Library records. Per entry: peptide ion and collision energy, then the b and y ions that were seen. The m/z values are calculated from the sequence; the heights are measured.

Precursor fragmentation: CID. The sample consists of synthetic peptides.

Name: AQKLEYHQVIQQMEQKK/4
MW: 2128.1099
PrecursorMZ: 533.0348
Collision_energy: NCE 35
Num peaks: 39
200.103 5 b2
275.208 1 y2
332.178 2 y5++
396.208 2 y6++
403.266 3 y3
404.224 3 b10+++
435.727 5 b7++
441.282 3 b4
446.910 4 b11+++
460.237 3 y7++
466.250 7 y11+++
489.597 4 b12+++
499.756 15 b8++
516.779 8 y8++
520.605 35 y12+++
549.291 12 b9++
563.619 2 y13+++
566.313 6 y9++
570.325 11 b5
601.314 37 y14+++
605.833 10 b10++
630.342 20 y10++
644.012 100 y15+++
661.675 5 b16+++
663.349 11 y5
669.862 15 b11++
686.698 2 y16+++
698.872 7 y11++
733.388 10 b6
780.404 5 y12++
791.408 6 y6
799.411 3 b13++
844.925 5 y13++
863.933 3 b14++
870.447 2 b7
901.467 8 y14++
919.467 3 y7
927.962 2 b15++
1032.551 1 y8

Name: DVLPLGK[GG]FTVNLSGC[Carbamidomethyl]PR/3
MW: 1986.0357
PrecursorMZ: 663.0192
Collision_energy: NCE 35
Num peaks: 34
215.103 12 b2
216.605 1 y3++
272.172 2 y2
288.632 1 y5++
328.187 16 b3
402.195 3 y7++
425.239 1 b4
432.202 2 y3
451.729 2 y8++
489.224 22 y4
502.253 2 y9++
538.324 3 b5
543.303 2 b9++
576.256 36 y5
592.837 7 b10++
595.345 2 b6
649.859 3 b11++
689.340 7 y6
696.856 4 y11++
706.401 19 b12++
725.367 5 y12++
749.917 14 b13++
778.428 1 b14++
781.909 3 y13++
803.383 10 y7
830.435 100 y14++
837.483 2 b7
858.443 5 b15++
886.977 12 y15++
902.451 2 y8
906.969 2 b16++
984.551 1 b8
1085.599 3 b9
1184.667 1 b10

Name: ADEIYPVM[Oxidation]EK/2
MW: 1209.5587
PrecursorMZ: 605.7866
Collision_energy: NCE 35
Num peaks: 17
187.071 4 b2
276.155 1 y2
316.114 19 b3
391.691 1 y6++
423.191 4 y3
429.198 29 b4
512.755 8 y8++
522.259 2 y4
570.268 2 y9++
592.261 41 b5
619.312 85 y5
782.375 100 y6
788.383 2 b7
895.459 13 y7
935.418 2 b8
1024.502 2 y8
1064.460 2 b9

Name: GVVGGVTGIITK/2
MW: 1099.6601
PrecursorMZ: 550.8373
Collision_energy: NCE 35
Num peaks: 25
157.097 1 b2
248.160 6 y2
256.166 9 b3
313.187 7 b4
316.703 2 y6++
361.245 11 y3
366.237 2 y7++
370.208 6 b5
394.747 3 y8++
423.258 2 y9++
469.277 23 b6
472.792 100 y10++
474.329 6 y4
522.327 12 y11++
531.350 90 y5
570.325 13 b7
627.346 8 b8
632.398 34 y6
731.466 14 y7
740.430 17 b9
788.488 22 y8
845.509 43 y9
853.514 9 b10
944.578 14 y10
954.562 5 b11

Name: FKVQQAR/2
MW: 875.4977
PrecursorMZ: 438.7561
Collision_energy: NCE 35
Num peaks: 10
175.119 7 y1
246.156 3 y2
276.171 27 b2
365.222 25 y6++
374.215 8 y3
375.239 14 b3
502.273 38 y4
503.298 9 b4
601.342 100 y5
702.393 2 b6

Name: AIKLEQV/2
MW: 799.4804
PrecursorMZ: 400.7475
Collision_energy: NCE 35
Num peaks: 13
118.086 9 y1
185.128 43 b2
213.657 1 b4++
246.145 16 y2
313.223 9 b3
342.208 94 b6++
365.229 2 y6++
375.187 6 y3
426.307 9 b4
488.271 14 y4
555.350 32 b5
616.366 100 y5
683.409 81 b6

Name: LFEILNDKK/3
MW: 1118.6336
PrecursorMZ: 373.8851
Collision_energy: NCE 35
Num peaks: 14
138.108 4 y2++
147.113 5 y1
261.160 24 b2
275.208 11 y2
309.184 3 y5++
390.235 5 y3
430.248 100 y7++
487.271 2 b8++
503.286 10 b4
504.278 95 y4
616.370 2 b5
617.362 4 y5
730.446 2 y6
845.440 4 b7

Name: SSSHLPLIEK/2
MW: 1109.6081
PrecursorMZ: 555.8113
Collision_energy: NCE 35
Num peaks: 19
175.071 2 b2
262.103 5 b3
276.155 11 y2
389.239 10 y3
399.162 18 b4
418.237 2 b8++
425.263 74 y7++
468.779 81 y8++
482.759 4 b9++
502.324 7 y4
512.246 80 b5
599.376 100 y5
609.299 4 b6
712.460 54 y6
722.383 13 b7
835.467 29 b8
849.519 14 y7
936.551 9 y8
964.510 28 b9

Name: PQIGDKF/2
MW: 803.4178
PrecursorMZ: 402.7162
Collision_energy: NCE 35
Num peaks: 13
166.086 37 y1
226.119 83 b2
294.181 18 y2
320.177 12 b6++
339.203 33 b3
354.190 5 y6++
396.224 25 b4
409.208 1 y3
466.230 38 y4
511.251 45 b5
579.314 100 y5
639.346 36 b6
707.372 12 y6

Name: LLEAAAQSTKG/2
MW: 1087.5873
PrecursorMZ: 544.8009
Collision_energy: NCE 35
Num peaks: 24
204.134 7 y2
227.175 17 b2
260.640 1 y5++
296.158 1 y6++
305.182 3 y3
331.677 4 y7++
356.218 11 b3
367.196 4 y8++
392.214 11 y4
427.255 12 b4
431.717 15 y9++
488.259 17 y10++
498.292 56 b5
507.285 100 b10++
520.273 16 y5
569.329 15 b6
591.310 19 y6
662.347 20 y7
697.388 23 b7
733.384 23 y8
784.420 6 b8
862.427 42 y9
885.468 18 b9
975.511 2 y10

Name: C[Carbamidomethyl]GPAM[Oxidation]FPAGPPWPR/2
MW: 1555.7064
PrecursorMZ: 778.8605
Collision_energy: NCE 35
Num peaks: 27
272.172 11 y2
315.112 2 b3
386.149 4 b4
390.711 2 y7++
439.238 1 y8++
458.251 2 y3
512.772 3 y9++
533.185 9 b5
555.304 4 y4
586.289 2 y10++
621.808 1 y11++
652.357 33 y5
670.334 56 y12++
680.253 20 b6
698.845 9 y13++
709.378 21 y6
848.343 11 b8
877.468 100 y8
905.364 19 b9
1002.417 2 b10
1024.536 55 y9
1099.470 1 b11
1171.572 17 y10
1242.609 3 y11
1285.549 20 b12
1339.662 3 y12
1382.602 2 b13